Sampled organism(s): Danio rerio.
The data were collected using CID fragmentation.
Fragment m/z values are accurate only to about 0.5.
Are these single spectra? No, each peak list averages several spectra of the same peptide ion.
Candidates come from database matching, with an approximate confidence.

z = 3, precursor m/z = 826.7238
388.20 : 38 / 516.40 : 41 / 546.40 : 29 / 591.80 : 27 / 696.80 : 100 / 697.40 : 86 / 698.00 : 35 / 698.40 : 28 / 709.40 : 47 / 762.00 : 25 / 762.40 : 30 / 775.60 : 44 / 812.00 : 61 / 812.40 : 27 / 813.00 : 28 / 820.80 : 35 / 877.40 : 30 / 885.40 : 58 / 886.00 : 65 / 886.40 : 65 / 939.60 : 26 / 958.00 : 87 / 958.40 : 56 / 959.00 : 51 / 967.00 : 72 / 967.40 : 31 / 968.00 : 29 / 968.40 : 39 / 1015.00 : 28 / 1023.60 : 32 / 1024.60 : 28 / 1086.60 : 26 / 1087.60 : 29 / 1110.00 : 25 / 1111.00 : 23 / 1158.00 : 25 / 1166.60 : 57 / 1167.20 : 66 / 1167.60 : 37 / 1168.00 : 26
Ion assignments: 388.20 (y3); 516.40 (y4); 546.40 (b5); 591.80 (y9²⁺); 696.80 (y11²⁺); 709.40 (b6); 775.60 (y6); 812.00 (y13²⁺); 820.80 (p-H2O³⁺); 885.40 (y14²⁺); 939.60 (b8-H2O); 967.00 (y15²⁺); 1023.60 (y16²⁺); 1086.60 (b9); 1110.00 (b18²⁺); 1166.60 (b19²⁺)
ID: GFEVLYM[+15.9949]TEPIDEYC[+57.0215]VQQLK
Match probability: 0.90
Backbone bonds with an ion: 11 of 19
Order not shown by the fragments: G1-V4, T8-E9, P10-I11, D12-Y14, C15-V16